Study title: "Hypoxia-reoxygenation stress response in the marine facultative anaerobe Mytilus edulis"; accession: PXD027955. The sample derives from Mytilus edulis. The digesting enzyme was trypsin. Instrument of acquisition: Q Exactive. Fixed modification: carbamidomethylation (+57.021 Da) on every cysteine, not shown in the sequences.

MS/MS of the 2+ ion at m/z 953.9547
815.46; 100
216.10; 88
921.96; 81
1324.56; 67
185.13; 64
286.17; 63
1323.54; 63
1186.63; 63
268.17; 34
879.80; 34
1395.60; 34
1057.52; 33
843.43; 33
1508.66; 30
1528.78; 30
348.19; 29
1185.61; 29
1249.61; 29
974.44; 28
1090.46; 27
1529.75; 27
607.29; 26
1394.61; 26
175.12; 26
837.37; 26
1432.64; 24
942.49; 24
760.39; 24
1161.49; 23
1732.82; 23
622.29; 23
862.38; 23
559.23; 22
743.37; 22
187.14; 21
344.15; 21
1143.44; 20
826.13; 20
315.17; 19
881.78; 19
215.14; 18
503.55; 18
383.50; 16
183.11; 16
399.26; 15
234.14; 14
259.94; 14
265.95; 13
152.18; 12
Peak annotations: y2+ = 234.14; y3+ = 348.19; y5+ = 607.29; y7+ = 837.37; y8+ = 974.44; y11+ = 1323.54; y12+ = 1394.61; y13+ = 1508.66; b2+ = 185.13; b3+ = 286.17; b4+ = 399.26; b3-H2O+ = 268.17; y12+ isotope = 1395.60
Candidates, best first: {"LATLNAYADHTEMQNSK": 0.99}
Theoretical neutral mass: 1905.8891 Da
Bonds covered: 10 of 16
Source protein: Uncharacterized protein (MEDL_41114, A0A8S3TCP7)
Species: Mytilus edulis
Measured neutral mass: 1905.895 Da
Order not shown by the fragments: L1-A2, Y7-D9, T11-E12, M13-Q14, S16-K17